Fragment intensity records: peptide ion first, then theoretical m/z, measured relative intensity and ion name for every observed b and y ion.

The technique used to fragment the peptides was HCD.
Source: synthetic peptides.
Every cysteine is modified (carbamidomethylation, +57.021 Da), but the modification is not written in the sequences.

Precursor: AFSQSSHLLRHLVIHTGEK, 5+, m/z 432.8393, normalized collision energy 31
147.113 : 48 y1
219.113 : 31 b2
276.155 : 9 y2
286.145 : 9 y5++
333.177 : 21 y3
342.687 : 7 y6++
434.225 : 62 y4
518.307 : 29 y13+++
547.318 : 23 y14+++
571.283 : 41 y5
576.322 : 100 b15+++
576.329 : 100 y15+++
648.025 : 25 y17+++
651.886 : 36 y11++
684.367 : 47 y6
708.428 : 47 y12++
776.957 : 24 y13++
783.436 : 16 y7
863.979 : 25 b15++
863.989 : 25 y15++
896.520 : 6 y8

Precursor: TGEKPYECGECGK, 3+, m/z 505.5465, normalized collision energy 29
147.113 : 4 y1
159.076 : 30 b2
204.134 : 12 y2
275.618 : 4 y5++
288.119 : 7 b3
338.669 : 6 b6++
355.633 : 25 y6++
364.165 : 21 y3
403.190 : 21 b7++
416.214 : 3 b4
420.155 : 3 y7++
483.205 : 4 b8++
493.208 : 11 y4
513.267 : 3 b5
550.229 : 82 y5
614.260 : 26 y10++
676.330 : 23 b6
678.782 : 34 y11++
707.292 : 100 y12++
710.260 : 60 y6
805.373 : 21 b7
839.302 : 12 y7
1002.366 : 3 y8
1099.418 : 33 y9

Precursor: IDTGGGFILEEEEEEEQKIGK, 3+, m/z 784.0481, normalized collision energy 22
147.113 : 2 y1
204.134 : 8 y2
229.118 : 100 b2
317.218 : 3 y3
330.166 : 20 b3
387.187 : 4 b4
444.209 : 3 b5
445.313 : 2 y4
501.230 : 2 b6
545.275 : 1 y9++
573.372 : 1 y5
609.796 : 2 y10++
648.299 : 5 b7
674.317 : 2 y11++
738.839 : 5 y12++
761.383 : 3 b8
795.381 : 15 y13++
851.923 : 14 y14++
925.457 : 8 y15++
953.968 : 11 y16++
982.478 : 22 y17++
1010.989 : 44 y18++
1061.513 : 96 y19++
1119.026 : 42 y20++
1218.585 : 1 y10
1589.754 : 1 y13

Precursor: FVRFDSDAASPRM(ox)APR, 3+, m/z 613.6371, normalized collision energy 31
175.119 : 24 y1
247.144 : 7 b2
272.172 : 21 y2
343.209 : 8 y3
372.203 : 5 y6++
403.245 : 10 b3
415.719 : 2 y7++
434.203 : 7 b7++
451.237 : 3 y8++
469.722 : 9 b8++
486.756 : 100 y9++
490.244 : 4 y4
505.241 : 4 b9++
544.269 : 3 y10++
548.757 : 2 b10++
587.785 : 24 y11++
645.299 : 9 y12++
665.341 : 22 b5
675.333 : 6 b12++
718.833 : 16 y13++
743.398 : 2 y6
752.373 : 9 b6
784.370 : 8 b14++
832.896 : 3 b15++
867.400 : 72 b7
938.437 : 13 b8
1009.474 : 7 b9
1096.506 : 6 b10

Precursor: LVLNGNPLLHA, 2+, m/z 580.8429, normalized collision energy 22
213.160 : 98 b2
227.114 : 10 y2
326.244 : 17 b3
440.287 : 9 b4
474.767 : 64 y9++
524.301 : 12 y10++
536.319 : 11 b10++
550.335 : 23 y5
611.351 : 5 b6
721.399 : 27 y7
835.442 : 41 y8
948.526 : 100 y9

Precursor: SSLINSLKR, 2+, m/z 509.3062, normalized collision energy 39
175.071 : 16 b2
175.119 : 31 y1
288.155 : 11 b3
303.214 : 6 y2
309.190 : 6 y5++
365.732 : 7 y6++
401.239 : 1 b4
416.298 : 6 y3
422.274 : 5 y7++
465.790 : 3 y8++
503.330 : 23 y4
617.373 : 100 y5
730.457 : 69 y6
843.541 : 20 y7
930.573 : 4 y8